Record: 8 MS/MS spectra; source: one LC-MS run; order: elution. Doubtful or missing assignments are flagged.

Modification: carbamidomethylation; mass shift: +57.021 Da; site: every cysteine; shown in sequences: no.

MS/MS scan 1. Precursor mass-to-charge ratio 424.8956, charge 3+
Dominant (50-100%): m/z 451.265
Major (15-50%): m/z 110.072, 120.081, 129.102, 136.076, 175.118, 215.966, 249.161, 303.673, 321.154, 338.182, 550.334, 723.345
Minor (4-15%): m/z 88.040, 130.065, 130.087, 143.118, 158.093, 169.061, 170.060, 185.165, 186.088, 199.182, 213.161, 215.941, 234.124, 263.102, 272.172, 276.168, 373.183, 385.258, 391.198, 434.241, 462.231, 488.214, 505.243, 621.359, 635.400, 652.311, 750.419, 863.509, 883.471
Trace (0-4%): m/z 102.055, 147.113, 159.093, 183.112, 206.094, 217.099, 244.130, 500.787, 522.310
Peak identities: 175.118 = y1+; 338.182 = y2+; 451.265 = y3+; 550.334 = y4+; 883.471 = y7+; 505.243 = b4+; 652.311 = b5+; 723.345 = b6+; 158.093 = y1-NH3+; 321.154 = y2-NH3+; 434.241 = y3-NH3+; 373.183 = b3-NH3+; 488.214 = b4-NH3+; 234.124 = a2+; 185.165 = internal-VL-CO; 213.161 = internal-VL; 244.130 = internal-KD; 263.102 = internal-DF; 391.198 = internal-FKD; 462.231 = internal-KDFA; 88.040 = immonium D; 120.081 = immonium F; 136.076 = immonium Y
Interpretation: NFKDFAVLYR
Confidence in the match: very high, 99%
Alternatives: none close
Theoretical neutral mass: 1271.6663 Da
Precursor error: -1.0 ppm
Share of listed intensity explained: 67%
Neutral mass: 1271.665 Da

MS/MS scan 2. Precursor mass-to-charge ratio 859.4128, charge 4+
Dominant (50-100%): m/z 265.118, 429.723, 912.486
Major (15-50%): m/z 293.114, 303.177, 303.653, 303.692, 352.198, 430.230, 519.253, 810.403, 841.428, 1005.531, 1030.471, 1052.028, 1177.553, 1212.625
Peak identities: 303.177 = y2+; 519.253 = y4+; 429.723 = y7++; 1177.553 = y10+; 810.403 = y13++; 1052.028 = y17++; 1030.471 = b9+; 841.428 = y7-NH3+
Interpretation: VTTDQNHFSGGTSIEQLKQWFGDPNKSEQR
Confidence in the match: low, 60%
Alternatives: none close
Neutral mass: 3433.622 Da

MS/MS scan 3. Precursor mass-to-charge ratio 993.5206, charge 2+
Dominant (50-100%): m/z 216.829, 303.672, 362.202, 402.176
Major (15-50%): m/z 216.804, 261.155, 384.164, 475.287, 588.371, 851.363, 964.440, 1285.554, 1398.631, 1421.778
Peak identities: 261.155 = y2+; 362.202 = y3+; 475.287 = y4+; 588.371 = y5+; 1421.778 = y13+; 402.176 = b3+; 851.363 = b7+; 964.440 = b8+; 384.164 = b3-H2O+
Interpretation: YTHYNTALSYALLLTNK
Confidence in the match: very high, 99%
Alternatives: none close
Theoretical neutral mass: 1985.0258 Da
Precursor error: +0.4 ppm
Share of listed intensity explained: 54%
Neutral mass: 1985.027 Da

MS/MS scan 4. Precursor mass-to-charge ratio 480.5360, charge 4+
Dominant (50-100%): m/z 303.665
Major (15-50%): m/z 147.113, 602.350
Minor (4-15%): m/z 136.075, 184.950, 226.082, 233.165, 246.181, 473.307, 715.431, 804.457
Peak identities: 147.113 = y1+; 246.181 = y2+; 473.307 = y4+; 602.350 = y5+; 715.431 = y6+
Interpretation: KKTELFIGVSTLENLVK
Confidence in the match: high, 90%
Alternatives: none close
Theoretical neutral mass: 1918.1139 Da
Precursor error: +0.5 ppm
Share of listed intensity explained: 41%
Neutral mass: 1918.115 Da

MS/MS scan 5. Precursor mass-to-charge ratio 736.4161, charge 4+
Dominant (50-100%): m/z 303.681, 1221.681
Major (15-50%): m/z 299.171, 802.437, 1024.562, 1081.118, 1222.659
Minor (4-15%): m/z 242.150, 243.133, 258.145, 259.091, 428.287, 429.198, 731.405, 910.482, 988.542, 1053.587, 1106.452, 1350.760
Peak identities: 428.287 = y4+; 1053.587 = y10+; 1221.681 = y12+; 242.150 = b3+; 299.171 = b4+; 429.198 = internal-GIEE
Interpretation: AGIGIEEILEQIVEKVPAPKGDVEAPLK
Confidence in the match: low, 60%
Alternatives: none close
Neutral mass: 2941.635 Da

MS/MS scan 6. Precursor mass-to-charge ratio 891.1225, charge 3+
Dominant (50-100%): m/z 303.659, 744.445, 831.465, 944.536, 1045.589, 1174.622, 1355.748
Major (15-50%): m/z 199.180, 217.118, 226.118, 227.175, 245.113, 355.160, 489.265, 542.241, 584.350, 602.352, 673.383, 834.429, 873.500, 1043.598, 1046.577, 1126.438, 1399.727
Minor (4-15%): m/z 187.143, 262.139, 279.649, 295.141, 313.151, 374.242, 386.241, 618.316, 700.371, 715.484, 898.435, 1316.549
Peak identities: 873.500 = y7+; 944.536 = y8+; 1045.589 = y9+; 1174.622 = y10+; 1399.727 = y12+; 700.371 = y12++; 227.175 = b2+; 374.242 = b3+; 602.352 = b5+; 199.180 = a2+; 355.160 = internal-PQE; 489.265 = internal-LFLD; 542.241 = internal-PAAGMN
Interpretation: ILFLDEPAAGMNPQETAELTELIR
Confidence in the match: high, 90%
Alternatives: none close
Theoretical neutral mass: 2670.3575 Da
Precursor error: -4.4 ppm
Share of listed intensity explained: 44%
Neutral mass: 2670.346 Da

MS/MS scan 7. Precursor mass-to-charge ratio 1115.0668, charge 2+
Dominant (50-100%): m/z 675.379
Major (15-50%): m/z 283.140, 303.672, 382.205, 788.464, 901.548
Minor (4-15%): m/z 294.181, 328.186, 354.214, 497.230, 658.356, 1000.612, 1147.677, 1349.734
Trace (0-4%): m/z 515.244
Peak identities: 294.181 = y2+; 675.379 = y6+; 788.464 = y7+; 901.548 = y8+; 1000.612 = y9+; 1147.677 = y10+; 1349.734 = y12+; 515.244 = b6+; 658.356 = y6-NH3+; 382.205 = b5-H2O+; 497.230 = b6-H2O+; 283.140 = internal-PAN
Interpretation: ATLGGDMSFDSFVIIPANVFK
Confidence in the match: high, 90%
Alternatives: none close
Theoretical neutral mass: 2228.1187 Da
Precursor error: +0.1 ppm
Share of listed intensity explained: 83%
Neutral mass: 2228.119 Da

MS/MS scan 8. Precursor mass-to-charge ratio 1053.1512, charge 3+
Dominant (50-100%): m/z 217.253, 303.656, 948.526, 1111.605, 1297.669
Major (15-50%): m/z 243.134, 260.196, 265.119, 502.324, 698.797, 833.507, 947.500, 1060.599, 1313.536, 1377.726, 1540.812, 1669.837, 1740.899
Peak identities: 260.196 = y2+; 502.324 = y4+; 833.507 = y7+; 948.526 = y8+; 1111.605 = y9+; 1297.669 = y10+; 1313.536 = b11+; 698.797 = b12-H2O++; 265.119 = a2+; 243.134 = internal-LE
Interpretation: EYGYYHLSNDATEDTTWYDFALEILK
Confidence in the match: high, 90%
Alternatives: none close
Theoretical neutral mass: 3156.4240 Da
Precursor error: +2.5 ppm
Share of listed intensity explained: 57%
Neutral mass: 3156.432 Da

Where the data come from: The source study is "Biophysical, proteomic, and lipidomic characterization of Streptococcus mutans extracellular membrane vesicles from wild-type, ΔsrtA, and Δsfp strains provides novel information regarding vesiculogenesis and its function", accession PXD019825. The sample originates from Streptococcus mutans serotype C. Conditions of this sample: material: cytoplasmic membrane; medium: Terleckyj defined medium; genotype: wild type. The sample was digested using trypsin. Spectra from Q Exactive HF.